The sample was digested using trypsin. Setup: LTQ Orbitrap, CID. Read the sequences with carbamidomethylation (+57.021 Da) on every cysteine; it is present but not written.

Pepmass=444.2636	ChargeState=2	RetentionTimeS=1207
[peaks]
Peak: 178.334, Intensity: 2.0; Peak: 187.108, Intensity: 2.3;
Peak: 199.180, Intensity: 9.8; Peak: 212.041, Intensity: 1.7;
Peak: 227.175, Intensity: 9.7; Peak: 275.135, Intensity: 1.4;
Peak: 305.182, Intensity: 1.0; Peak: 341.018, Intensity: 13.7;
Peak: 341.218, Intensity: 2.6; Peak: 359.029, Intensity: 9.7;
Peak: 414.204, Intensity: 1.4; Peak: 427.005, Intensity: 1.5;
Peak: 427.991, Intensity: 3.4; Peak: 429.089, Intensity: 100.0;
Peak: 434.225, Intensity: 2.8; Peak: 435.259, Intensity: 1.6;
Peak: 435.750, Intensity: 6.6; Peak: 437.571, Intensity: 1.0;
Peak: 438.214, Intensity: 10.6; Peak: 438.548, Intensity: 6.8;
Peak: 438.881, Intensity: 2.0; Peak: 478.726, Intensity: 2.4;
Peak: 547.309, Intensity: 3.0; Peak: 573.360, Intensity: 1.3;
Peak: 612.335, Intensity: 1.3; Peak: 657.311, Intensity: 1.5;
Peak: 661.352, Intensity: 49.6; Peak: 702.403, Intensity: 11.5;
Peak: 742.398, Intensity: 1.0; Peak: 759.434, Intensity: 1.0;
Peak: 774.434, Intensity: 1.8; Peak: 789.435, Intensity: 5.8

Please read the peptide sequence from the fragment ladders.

The precursor ion at m/z 444.2636 carries charge 2+, so its neutral mass is 886.513 Da.

y ions, from the C-terminus, starting at water plus a proton (19.018):
y ion 305.182: +286.164 = a gap, left open
y ion 434.225: +129.043 = E
y ion 547.309: +113.084 = L/I
y ion 661.352: +114.043 = N
y ion 774.434: +113.082 = L/I
End of the y ladder to MH+: 113.09 = L/I

b series | from N-terminus | start H+ (1.007):
b2 227.175: +226.168 = tentatively L/I + L/I
b3 341.218: +114.043 = N

Together the steps give LLNLE<286.164>, with each open stretch written as its mass. Each L may be isoleucine.

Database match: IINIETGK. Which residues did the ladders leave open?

The gap of 286.164 is TGK, calculated 286.164.
Total: 886.512 Da calculated, 886.513 Da from the precursor.

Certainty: 95%
Assignments:
305.182: y3
434.225: y4
547.309: y5
661.352: y6
774.434: y7
227.175: b2
341.218: b3
187.108: y2-NH3
199.180: a2
435.259: prec-H2O²⁺
435.750: prec-NH3²⁺